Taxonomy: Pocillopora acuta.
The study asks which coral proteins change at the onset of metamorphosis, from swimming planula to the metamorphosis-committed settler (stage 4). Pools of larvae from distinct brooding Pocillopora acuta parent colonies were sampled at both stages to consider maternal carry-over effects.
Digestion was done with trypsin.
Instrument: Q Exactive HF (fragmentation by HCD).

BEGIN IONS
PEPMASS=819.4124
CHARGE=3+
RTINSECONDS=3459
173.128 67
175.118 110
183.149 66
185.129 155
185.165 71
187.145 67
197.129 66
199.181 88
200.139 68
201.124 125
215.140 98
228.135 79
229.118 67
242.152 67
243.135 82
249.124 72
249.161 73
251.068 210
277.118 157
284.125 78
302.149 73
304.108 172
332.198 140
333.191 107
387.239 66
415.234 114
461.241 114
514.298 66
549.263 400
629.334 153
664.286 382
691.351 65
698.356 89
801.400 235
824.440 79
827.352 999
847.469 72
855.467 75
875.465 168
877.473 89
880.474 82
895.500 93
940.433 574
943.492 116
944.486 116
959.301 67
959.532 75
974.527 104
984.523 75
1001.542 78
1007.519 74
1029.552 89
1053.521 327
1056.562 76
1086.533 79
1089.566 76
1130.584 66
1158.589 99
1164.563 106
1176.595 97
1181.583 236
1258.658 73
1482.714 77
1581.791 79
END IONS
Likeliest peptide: AIFEPFGIVDSVQLIYDSETGR, probability 99%
Mods: none
Chemical formula: C112H170N26O36
Calculated monoisotopic mass: 2455.2271 Da
Mass error: -4.8 ppm
Intensity explained: 62%
Annotation: y1+ (175.118), y3+ (333.191), y5+ (549.263), y6+ (664.286), y7+ (827.352), y8+ (940.433), y9+ (1053.521), y10+ (1181.583), y13+ (1482.714), y14+ (1581.791), b2+ (185.129), b3+ (332.198), b4+ (461.241), b8+ (875.465), b9+ (974.527), b10+ (1089.566), b11+ (1176.595), y10-NH3+ (1164.563), b11-H2O+ (1158.589), a8+ (847.469), VQ-CO internal (200.139), VQ internal (228.135), QL internal (242.152), FE-CO internal (249.124), FE internal (277.118), PFG internal (302.149), PFGI internal (415.234), PFGIVD internal (629.334)